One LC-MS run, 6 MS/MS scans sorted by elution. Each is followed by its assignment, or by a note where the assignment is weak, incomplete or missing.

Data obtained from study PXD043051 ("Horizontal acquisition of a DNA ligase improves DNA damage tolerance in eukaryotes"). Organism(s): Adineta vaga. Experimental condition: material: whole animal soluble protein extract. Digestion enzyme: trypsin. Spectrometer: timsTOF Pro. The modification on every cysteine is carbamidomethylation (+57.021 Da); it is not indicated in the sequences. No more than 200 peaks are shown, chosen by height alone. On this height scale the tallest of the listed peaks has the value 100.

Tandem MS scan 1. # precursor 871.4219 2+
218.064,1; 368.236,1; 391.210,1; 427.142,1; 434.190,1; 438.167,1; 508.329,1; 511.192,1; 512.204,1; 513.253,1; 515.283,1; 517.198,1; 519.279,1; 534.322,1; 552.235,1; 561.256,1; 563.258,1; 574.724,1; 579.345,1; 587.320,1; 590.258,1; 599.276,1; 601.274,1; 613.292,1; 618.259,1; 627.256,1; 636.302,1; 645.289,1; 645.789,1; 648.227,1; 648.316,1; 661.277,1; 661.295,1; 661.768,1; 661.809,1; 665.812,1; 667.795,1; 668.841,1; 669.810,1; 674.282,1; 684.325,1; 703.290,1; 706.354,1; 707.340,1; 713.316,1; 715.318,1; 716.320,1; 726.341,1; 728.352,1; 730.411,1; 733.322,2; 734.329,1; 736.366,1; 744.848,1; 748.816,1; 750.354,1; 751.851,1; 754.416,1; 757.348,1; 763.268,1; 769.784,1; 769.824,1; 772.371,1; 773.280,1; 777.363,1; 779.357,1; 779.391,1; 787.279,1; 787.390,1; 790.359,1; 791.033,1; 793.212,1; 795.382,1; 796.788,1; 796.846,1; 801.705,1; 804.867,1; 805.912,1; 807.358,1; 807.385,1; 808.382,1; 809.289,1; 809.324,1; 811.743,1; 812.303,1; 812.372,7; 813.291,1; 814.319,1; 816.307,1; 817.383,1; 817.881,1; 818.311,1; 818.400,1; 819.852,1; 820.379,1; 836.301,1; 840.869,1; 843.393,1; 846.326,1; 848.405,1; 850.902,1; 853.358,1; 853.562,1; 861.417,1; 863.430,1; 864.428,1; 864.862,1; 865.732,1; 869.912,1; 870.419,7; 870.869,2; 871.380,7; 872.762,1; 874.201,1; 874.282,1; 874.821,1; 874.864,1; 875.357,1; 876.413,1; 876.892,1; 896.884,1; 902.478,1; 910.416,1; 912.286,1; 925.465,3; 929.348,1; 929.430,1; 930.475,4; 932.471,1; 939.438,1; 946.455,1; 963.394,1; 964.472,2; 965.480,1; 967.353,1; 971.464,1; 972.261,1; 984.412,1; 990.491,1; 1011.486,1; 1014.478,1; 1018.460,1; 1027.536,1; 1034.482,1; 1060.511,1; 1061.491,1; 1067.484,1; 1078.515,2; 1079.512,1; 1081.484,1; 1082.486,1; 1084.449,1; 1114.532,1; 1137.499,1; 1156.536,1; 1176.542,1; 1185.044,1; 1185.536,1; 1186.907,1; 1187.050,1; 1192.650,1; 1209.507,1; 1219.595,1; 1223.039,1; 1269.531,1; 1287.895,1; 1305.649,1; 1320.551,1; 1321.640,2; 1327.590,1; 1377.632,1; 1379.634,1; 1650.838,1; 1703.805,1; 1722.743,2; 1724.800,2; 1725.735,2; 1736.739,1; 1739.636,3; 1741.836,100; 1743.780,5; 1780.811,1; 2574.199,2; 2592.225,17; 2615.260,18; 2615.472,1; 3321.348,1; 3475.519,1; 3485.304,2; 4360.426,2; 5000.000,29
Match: KKEEACALPPPCEGR (confidence 0.60)
Marked peaks: 368.236 b3-H2O, 515.283 b4, 618.259 y5, 669.810 y12-H2O^2, 715.318 y6, 728.352 b6-H2O, 807.385 y14^2, 812.372 y7, 817.383 b7, 902.478 a8, 925.465 y8, 930.475 b8, 1027.536 b9, 1156.536 y10, 1741.836 precursor

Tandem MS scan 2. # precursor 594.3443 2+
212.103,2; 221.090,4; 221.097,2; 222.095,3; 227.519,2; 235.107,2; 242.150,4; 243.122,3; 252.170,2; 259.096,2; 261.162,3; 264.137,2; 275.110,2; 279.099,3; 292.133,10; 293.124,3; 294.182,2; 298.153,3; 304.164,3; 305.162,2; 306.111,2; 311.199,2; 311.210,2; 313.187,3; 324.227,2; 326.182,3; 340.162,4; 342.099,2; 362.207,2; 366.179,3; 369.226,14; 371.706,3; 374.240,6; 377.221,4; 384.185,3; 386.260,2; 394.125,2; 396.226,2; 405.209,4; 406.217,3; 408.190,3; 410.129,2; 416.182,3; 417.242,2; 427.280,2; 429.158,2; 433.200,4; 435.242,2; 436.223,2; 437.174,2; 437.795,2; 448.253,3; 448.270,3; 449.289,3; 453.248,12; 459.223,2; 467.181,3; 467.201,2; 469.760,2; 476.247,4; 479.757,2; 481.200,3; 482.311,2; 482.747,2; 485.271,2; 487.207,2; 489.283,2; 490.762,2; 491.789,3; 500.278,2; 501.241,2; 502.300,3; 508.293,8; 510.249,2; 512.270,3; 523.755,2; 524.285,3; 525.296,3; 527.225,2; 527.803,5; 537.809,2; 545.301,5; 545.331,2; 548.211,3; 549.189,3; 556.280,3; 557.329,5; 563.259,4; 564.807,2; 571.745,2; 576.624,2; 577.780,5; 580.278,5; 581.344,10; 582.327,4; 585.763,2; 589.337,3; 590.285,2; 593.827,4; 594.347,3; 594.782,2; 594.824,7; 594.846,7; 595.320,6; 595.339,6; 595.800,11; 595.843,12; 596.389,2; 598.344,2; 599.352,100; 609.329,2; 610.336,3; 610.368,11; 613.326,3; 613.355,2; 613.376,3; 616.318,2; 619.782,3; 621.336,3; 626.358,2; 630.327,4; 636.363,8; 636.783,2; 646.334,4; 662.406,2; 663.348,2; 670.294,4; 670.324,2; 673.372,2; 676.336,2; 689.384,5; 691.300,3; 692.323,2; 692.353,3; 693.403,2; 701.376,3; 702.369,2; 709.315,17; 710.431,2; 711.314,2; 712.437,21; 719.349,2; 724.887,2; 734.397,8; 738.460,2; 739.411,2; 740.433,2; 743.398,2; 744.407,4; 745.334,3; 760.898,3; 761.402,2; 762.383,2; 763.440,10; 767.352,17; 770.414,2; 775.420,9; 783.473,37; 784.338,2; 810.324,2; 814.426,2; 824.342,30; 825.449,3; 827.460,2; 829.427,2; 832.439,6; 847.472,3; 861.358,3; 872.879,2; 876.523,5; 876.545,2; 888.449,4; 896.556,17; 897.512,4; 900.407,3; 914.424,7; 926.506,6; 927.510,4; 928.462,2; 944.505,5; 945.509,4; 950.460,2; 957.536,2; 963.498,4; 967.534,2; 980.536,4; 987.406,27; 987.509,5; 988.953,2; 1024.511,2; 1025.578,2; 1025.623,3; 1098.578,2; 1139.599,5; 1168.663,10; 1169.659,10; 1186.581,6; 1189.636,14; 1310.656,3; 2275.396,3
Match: YGAIAIPQNLK (confidence 0.99)
Marked peaks: 221.090 b2, 242.150 int GAI, 264.137 a3, 292.133 b3, 313.187 int GAIA, 340.162 int PQN, 374.240 y3, 377.221 a4, 405.209 b4, 448.253 a5, 453.248 int IPQN, 476.247 b5, 485.271 y4-NH3, 502.300 y4, 582.327 y5-NH3, 589.337 b6, 594.347 precursor^2, 599.352 y5, 712.437 y6, 783.473 y7, 896.556 y8

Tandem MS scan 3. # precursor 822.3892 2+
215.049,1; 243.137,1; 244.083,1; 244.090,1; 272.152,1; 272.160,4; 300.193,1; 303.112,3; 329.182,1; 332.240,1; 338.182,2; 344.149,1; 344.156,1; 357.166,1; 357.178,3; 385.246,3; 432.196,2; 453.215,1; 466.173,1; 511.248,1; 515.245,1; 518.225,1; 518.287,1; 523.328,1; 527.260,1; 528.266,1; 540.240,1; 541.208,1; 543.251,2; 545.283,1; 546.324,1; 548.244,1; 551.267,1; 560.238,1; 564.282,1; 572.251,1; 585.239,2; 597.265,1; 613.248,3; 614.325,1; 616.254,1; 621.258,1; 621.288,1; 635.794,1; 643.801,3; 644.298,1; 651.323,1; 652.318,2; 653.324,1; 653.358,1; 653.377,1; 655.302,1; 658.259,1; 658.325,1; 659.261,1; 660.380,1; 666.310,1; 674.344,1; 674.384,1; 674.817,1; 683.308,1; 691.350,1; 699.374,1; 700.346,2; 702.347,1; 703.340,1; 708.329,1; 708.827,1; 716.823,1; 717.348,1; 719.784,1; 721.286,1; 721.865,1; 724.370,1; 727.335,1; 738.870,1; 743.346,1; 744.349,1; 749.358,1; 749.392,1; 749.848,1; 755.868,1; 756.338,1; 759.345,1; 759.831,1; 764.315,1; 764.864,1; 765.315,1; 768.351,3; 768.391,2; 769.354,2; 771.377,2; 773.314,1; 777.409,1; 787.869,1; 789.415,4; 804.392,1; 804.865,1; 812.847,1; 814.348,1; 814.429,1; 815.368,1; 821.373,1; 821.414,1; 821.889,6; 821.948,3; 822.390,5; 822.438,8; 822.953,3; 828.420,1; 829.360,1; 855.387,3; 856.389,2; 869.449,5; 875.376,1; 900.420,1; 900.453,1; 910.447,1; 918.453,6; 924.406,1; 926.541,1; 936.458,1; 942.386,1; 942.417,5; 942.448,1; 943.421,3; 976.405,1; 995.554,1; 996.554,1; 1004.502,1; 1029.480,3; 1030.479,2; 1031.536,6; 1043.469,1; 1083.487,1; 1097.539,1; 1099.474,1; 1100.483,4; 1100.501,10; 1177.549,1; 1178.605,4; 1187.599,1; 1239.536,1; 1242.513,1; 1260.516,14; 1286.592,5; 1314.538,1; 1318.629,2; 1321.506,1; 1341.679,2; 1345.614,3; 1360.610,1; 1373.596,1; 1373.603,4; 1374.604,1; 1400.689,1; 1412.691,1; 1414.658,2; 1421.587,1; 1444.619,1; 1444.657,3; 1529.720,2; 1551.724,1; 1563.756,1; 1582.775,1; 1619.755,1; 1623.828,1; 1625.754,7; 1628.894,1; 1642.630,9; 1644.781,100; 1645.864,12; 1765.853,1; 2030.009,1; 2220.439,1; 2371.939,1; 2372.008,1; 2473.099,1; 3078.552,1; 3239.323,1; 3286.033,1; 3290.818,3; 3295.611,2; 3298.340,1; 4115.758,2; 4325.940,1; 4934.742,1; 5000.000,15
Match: ACAYFIEDQSQAIK (confidence 0.65); ACAYFIEDQSQALK (confidence 0.25)
I/L variants: identical fragment masses.
Marked peaks, taking the likeliest candidate: 303.112 b3, 466.173 b4, 546.324 y5, 613.248 b5, 674.384 y6, 708.329 b6-H2O, 789.415 y7, 822.390 precursor^2, 855.387 b7, 856.389 b7 isotope, 900.453 y8-H2O, 918.453 y8, 1031.536 y9, 1178.605 y10, 1341.679 y11, 1412.691 y12

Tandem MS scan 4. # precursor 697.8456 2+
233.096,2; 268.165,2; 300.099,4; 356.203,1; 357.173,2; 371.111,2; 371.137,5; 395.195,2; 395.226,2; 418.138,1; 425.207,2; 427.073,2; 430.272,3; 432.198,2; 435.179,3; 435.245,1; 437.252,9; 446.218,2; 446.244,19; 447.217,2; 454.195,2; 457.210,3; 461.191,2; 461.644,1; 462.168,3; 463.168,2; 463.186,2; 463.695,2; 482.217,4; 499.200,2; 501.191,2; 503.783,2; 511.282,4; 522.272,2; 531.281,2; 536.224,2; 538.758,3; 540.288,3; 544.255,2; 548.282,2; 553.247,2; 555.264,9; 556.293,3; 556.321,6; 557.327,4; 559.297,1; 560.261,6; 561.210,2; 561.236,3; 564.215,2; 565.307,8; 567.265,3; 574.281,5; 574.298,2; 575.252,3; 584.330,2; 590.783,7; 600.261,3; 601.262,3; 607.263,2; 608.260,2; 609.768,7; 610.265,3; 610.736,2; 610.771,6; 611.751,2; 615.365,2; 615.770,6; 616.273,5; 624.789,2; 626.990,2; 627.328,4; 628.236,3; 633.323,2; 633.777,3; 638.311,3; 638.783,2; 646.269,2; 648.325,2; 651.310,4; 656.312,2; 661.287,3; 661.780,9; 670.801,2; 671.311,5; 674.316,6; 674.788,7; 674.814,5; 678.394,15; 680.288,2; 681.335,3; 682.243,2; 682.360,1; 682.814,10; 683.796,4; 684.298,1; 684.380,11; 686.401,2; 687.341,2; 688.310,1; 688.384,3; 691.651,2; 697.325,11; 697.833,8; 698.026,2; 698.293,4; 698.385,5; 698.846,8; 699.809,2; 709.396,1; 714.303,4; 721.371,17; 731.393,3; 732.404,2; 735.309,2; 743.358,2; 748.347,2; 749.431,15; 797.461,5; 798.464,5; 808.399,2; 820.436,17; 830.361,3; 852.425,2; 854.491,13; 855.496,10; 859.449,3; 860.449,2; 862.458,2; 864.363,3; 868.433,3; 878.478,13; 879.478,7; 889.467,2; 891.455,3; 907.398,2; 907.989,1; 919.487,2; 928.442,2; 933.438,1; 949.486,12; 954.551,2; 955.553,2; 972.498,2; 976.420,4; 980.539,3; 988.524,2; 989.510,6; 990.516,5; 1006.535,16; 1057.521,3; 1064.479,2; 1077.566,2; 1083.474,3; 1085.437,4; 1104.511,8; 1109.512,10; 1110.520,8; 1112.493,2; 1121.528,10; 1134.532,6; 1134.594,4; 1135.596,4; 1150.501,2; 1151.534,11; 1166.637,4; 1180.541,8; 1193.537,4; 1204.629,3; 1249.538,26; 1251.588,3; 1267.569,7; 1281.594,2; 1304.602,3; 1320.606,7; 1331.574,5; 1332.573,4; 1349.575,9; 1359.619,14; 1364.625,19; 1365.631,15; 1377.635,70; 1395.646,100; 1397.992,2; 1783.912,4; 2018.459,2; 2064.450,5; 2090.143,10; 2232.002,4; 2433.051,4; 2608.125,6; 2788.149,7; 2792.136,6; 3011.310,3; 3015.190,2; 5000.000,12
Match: ITACEVFQPMAK (confidence 0.90)
Marked peaks: 268.165 b3-H2O, 446.244 y4, 555.264 y9^2, 574.298 y5, 575.252 b5, 590.783 y10^2, 656.312 b6-H2O, 674.316 b6, 721.371 y6, 820.436 y7, 949.486 y8, 1109.512 y9, 1110.520 y9 isotope, 1180.541 y10, 1281.594 y11

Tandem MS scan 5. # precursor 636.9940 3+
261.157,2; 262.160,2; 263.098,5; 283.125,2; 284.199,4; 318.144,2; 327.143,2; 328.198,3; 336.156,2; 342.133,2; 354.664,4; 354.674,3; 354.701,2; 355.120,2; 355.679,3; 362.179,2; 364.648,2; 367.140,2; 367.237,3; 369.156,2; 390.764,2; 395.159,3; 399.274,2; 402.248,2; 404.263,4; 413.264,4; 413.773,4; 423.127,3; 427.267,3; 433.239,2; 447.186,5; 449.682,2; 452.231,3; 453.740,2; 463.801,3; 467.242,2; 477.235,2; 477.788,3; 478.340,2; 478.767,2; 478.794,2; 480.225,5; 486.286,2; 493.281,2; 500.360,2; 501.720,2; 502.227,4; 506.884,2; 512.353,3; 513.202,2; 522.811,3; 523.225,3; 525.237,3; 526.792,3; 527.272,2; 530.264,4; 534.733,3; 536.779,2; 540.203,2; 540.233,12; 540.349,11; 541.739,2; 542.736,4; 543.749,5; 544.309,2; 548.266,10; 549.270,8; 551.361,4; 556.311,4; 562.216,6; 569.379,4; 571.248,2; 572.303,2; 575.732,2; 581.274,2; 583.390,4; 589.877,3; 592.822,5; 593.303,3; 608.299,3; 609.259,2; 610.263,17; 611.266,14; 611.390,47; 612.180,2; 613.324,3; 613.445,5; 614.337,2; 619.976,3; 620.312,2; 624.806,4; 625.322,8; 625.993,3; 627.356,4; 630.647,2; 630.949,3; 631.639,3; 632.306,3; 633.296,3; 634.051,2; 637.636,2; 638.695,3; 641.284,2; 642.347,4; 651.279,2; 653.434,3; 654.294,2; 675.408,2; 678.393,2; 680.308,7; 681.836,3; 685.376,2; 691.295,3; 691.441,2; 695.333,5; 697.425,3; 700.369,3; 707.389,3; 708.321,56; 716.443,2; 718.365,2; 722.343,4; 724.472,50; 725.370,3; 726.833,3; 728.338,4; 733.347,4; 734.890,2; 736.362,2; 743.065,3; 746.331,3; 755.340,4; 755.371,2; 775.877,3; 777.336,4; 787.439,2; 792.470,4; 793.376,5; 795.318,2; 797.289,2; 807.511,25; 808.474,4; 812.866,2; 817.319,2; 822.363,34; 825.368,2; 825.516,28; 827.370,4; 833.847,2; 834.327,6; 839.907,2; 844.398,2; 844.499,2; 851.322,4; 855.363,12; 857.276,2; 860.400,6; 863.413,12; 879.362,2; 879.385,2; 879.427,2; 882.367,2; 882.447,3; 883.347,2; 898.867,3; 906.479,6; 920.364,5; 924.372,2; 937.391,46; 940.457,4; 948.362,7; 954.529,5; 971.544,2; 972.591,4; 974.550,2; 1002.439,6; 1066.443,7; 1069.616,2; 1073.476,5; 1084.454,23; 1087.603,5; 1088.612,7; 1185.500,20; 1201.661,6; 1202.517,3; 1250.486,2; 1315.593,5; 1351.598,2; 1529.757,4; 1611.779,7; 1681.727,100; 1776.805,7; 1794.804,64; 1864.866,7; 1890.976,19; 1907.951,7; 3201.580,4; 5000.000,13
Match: KQGLLALTFDNPADYDK (confidence 0.99)
Marked peaks: 284.199 int GLL, 354.664 y6^2, 399.274 a4, 404.263 b8-H2O^2, 413.264 b8^2, 427.267 b4, 447.186 int PADY, 477.235 int LTFD, 477.788 b9-H2O^2, 512.353 a5, 540.233 y4, 540.349 b5, 542.736 y9^2, 544.309 b10^2, 562.216 int PADYD, 583.390 a6, 592.822 b11-NH3^2, 611.390 b6, 641.284 y11-NH3^2, 685.376 b13^2, 691.295 y6-NH3, 708.321 y6, 724.472 b7, 733.347 y13-NH3^2, 807.511 b8-H2O, 822.363 y7, 825.516 b8, 920.364 y8-NH3, 937.391 y8, 972.591 b9, 1066.443 y9-H2O, 1069.616 b10-H2O, 1084.454 y9, 1087.603 b10, 1185.500 y10, 1201.661 b11, 1351.598 y12-H2O

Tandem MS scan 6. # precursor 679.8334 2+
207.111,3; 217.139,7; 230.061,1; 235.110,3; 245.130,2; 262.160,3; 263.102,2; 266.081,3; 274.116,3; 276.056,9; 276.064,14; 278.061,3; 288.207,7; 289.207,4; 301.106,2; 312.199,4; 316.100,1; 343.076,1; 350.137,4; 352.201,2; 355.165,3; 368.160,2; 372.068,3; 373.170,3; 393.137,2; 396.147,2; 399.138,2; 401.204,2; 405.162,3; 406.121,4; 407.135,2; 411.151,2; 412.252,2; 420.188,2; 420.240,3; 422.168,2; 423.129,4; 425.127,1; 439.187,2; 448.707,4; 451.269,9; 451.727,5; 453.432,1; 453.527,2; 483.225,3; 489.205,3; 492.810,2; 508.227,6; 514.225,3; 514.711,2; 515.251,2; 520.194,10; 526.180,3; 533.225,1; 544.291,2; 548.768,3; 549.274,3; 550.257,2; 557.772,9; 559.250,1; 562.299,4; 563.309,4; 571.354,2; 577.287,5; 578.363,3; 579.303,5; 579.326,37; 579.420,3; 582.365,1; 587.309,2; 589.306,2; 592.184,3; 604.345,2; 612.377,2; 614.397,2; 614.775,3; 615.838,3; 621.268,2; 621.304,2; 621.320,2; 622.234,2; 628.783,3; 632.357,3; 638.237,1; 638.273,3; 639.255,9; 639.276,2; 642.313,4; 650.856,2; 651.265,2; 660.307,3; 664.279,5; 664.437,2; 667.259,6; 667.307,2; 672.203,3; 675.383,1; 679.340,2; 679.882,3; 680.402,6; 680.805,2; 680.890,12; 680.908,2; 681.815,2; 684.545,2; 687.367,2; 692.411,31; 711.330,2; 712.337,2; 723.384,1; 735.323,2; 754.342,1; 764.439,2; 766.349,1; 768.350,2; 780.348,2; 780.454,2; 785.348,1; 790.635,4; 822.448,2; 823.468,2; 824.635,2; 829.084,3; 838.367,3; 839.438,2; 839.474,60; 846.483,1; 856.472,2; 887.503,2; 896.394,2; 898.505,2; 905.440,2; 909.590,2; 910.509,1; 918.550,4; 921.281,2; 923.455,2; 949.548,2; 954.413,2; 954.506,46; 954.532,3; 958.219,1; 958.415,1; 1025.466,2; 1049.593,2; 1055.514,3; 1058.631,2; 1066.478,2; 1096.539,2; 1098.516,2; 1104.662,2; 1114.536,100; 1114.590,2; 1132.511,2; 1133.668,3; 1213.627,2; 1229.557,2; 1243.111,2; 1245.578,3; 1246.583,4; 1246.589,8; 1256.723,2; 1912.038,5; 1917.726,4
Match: LMCDFIQYLR (confidence 0.99)
Marked peaks: 217.139 a2, 235.110 int DF-CO, 245.130 b2, 263.102 int DF, 276.064 int CD, 288.207 y2, 405.162 b3, 420.240 y6^2, 451.269 y3, 520.194 b4, 548.768 y8-H2O^2, 549.274 y8-H2O^2 isotope, 557.772 y8^2, 562.299 y4-NH3, 579.326 y4, 614.775 y9-NH3^2, 667.259 b5, 675.383 y5-NH3, 692.411 y5, 780.348 b6, 822.448 y6-NH3, 839.474 y6, 954.506 y7, 1096.539 y8-H2O, 1114.536 y8, 1245.578 y9, 1246.583 y9 isotope